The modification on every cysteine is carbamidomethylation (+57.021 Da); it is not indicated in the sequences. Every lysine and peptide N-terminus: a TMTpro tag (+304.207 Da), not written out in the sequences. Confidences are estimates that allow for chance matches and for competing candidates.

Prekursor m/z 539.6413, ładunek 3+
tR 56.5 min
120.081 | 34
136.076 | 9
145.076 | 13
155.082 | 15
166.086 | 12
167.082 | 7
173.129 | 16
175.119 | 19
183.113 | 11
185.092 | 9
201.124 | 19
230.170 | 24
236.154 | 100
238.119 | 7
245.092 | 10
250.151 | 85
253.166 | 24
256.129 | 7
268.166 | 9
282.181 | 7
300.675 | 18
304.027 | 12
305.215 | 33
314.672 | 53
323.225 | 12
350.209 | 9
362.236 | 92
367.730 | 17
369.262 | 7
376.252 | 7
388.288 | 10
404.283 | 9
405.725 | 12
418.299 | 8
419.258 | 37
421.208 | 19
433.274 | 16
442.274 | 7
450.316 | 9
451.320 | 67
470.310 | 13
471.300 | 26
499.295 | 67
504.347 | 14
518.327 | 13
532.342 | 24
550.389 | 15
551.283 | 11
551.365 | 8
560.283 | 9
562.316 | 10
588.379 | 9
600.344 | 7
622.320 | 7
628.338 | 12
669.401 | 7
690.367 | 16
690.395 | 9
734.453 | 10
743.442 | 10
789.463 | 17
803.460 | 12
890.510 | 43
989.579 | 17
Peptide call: GHEVTVLRPSAF
Confidence: firm, 99%
Lower-ranked matches: none found
PTMs: only the fixed ones; Calculated mass: 1615.9007 Da; Precursor mass error: +0.9 ppm; Share of listed intensity explained: 50%; Backbone bonds with an ion: 8 of 11; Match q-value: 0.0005; Taxon: Rattus norvegicus; Observed mass: 1615.902 Da; Specificity: one end was not made by the enzyme
Peaks accounted for:
120.08  imm(F)
166.09  y1
167.08  internal PS-H2O
173.13  internal VT-CO
183.11  internal VT-H2O
185.09  internal PS
201.12  internal VT
238.12  internal PSA-H2O
250.15  b2++
256.13  internal PSA
305.22  cleaved tag
314.67  b3++
362.24  b1
369.26  internal VLR
405.73  b5-H2O++
421.21  y4
470.31  internal TVLR
471.30  a2
499.30  b2
560.28  y5-NH3
600.34  a3
628.34  b3
690.40  y6
789.46  y7
890.51  y8
989.58  y9

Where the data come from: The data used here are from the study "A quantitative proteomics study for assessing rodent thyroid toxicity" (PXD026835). The analysed material came from Rattus norvegicus. Recorded for this sample: strain: Wistar (RjHan:WI), male; material: liver; fraction: 1. Proteins were subjected to digestion with trypsin. The instrument was Q Exactive HF, and the fragmentation method was HCD.